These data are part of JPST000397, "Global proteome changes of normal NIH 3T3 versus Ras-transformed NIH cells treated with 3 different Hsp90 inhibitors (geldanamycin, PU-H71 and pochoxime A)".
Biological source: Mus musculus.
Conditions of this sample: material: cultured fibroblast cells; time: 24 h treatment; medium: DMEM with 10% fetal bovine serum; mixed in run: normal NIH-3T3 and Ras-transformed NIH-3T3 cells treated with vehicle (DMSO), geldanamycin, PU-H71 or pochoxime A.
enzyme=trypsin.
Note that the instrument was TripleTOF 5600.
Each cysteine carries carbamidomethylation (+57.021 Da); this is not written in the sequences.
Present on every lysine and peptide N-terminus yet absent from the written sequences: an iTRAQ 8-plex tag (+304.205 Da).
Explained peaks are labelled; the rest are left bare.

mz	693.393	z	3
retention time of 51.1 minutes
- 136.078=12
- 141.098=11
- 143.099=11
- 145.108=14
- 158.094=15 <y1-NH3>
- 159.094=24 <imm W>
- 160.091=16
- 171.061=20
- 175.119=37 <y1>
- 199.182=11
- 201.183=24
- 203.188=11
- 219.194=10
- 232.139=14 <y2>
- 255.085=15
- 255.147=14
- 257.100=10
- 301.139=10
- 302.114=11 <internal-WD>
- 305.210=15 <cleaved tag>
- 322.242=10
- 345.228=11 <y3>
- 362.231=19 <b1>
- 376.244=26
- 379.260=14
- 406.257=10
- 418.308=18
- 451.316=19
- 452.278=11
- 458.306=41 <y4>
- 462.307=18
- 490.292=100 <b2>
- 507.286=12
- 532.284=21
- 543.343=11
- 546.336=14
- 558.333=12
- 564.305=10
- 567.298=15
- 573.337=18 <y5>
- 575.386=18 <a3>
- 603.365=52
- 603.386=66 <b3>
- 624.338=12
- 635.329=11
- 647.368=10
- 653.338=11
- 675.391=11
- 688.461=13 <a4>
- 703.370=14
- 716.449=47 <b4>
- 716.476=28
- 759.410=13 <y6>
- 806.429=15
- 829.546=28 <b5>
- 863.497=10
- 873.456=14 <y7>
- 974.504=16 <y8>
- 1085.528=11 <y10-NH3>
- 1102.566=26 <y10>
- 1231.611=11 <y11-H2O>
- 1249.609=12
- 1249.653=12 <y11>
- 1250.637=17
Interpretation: GQLLIFGATNWDLIGR - 99%
Calculated mass: 2077.1627 Da; Intensity explained: 49%; Species: Mus musculus; Observed mass: 2077.157 Da